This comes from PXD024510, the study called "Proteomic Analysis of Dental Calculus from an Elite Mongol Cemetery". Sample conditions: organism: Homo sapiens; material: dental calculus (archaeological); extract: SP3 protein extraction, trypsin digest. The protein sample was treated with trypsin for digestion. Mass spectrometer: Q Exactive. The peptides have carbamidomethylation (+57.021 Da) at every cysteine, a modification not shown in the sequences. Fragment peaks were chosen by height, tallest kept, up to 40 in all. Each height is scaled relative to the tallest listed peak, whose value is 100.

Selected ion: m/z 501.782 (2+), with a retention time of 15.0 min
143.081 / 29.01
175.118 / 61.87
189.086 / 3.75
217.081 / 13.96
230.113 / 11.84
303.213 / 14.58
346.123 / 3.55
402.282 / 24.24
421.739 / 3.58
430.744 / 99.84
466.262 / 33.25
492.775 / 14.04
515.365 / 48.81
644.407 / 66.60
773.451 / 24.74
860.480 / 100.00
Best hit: AASEELVKR
Chance of being right: 99%
Cleavages seen: 8 of 8
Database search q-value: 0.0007
Neutral mass: 1001.549 Da
Order not shown by the fragments: none
Peak labels:
143.081 / 29.01 = b2
175.118 / 61.87 = y1
189.086 / 3.75 = internal SE-CO
217.081 / 13.96 = internal SE
230.113 / 11.84 = b3
303.213 / 14.58 = y2
346.123 / 3.55 = internal SEE
402.282 / 24.24 = y3
421.739 / 3.58 = y7-H2O++
430.744 / 99.84 = y7++
466.262 / 33.25 = y8++
492.775 / 14.04 = p-H2O++
515.365 / 48.81 = y4
644.407 / 66.60 = y5
773.451 / 24.74 = y6
860.480 / 100.00 = y7